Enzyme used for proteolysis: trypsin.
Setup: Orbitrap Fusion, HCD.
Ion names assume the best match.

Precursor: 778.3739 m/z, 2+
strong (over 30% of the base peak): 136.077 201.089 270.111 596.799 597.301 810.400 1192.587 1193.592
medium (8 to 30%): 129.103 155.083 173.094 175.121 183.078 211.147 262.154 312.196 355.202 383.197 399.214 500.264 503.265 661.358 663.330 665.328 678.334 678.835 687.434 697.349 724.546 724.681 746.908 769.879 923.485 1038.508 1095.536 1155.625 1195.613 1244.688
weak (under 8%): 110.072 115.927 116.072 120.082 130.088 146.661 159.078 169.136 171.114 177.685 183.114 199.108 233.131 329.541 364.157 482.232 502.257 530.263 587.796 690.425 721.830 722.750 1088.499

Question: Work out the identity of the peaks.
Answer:
* 175.121 = y1
* 262.154 = y2
* 399.214 = y3
* 500.264 = y4
* 663.330 = y5
* 810.400 = y6
* 923.485 = y7
* 1038.508 = y8
* 1095.536 = y9
* 1192.587 = y10
* 596.799 = y10²⁺
* 678.334 = y11²⁺
* 201.089 = b2
* 364.157 = b3
* 587.796 = y10-H2O²⁺
* 183.078 = b2-H2O
* 173.094 = a2
* 155.083 = internal-PG
* 270.111 = internal-PGD
* 383.197 = internal-PGDI
* 110.072 = H immonium
* 120.082 = F immonium
* 136.077 = Y immonium
* 597.301 = y10²⁺ isotope
* 1193.592 = y10 isotope

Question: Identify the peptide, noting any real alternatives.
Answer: EAYPGDIFYTHSR
P(correct): 99%
Could also be: none

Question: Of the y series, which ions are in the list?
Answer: y1, y2, y3, y4, y5, y6, y7, y8, y9, y10 and y11.